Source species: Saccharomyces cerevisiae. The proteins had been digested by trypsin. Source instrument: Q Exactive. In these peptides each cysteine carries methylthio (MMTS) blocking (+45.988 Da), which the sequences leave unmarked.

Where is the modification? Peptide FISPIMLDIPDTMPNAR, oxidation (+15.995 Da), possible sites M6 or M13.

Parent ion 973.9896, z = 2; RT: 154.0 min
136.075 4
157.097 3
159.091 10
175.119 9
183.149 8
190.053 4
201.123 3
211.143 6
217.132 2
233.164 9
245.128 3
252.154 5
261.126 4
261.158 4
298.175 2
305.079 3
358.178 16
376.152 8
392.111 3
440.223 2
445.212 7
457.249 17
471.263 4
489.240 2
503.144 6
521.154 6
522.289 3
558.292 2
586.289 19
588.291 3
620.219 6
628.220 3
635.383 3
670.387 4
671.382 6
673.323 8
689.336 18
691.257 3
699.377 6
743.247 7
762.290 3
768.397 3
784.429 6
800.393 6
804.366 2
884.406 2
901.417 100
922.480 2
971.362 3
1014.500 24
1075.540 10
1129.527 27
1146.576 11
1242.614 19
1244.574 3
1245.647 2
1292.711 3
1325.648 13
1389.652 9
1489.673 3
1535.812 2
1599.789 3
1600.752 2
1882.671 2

M6 carries the modification: FISPIM(ox)LDIPDTMPNAR. The fragment evidence, y8 at 901.417, y9 at 1014.500 and y10 at 1129.527, agrees with M6 but not with M13.

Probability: 99%
Peak assignments: 175.119 -> y1, 183.149 -> int. PI-CO, 201.123 -> int. IS, 211.143 -> int. PI, 233.164 -> a2, 261.126 -> int. IM(ox), 261.158 -> b2, 298.175 -> int. ISP, 358.178 -> int. PIM(ox), 376.152 -> int. M(ox)LD, 440.223 -> y4-NH3, 445.212 -> int. SPIM(ox), 457.249 -> y4, 471.263 -> int. PIM(ox)L, 489.240 -> int. IM(ox)LD, 586.289 -> int. PIM(ox)LD, 588.291 -> y5, 689.336 -> y6, 699.377 -> int. PIM(ox)LDI, 768.397 -> y14-CH4SO 2+, 800.393 -> y14 2+, 804.366 -> y7, 901.417 -> y8, 1014.500 -> y9, 1129.527 -> y10, 1242.614 -> y11, 1325.648 -> y12-CH4SO, 1389.652 -> y12, 1599.789 -> y14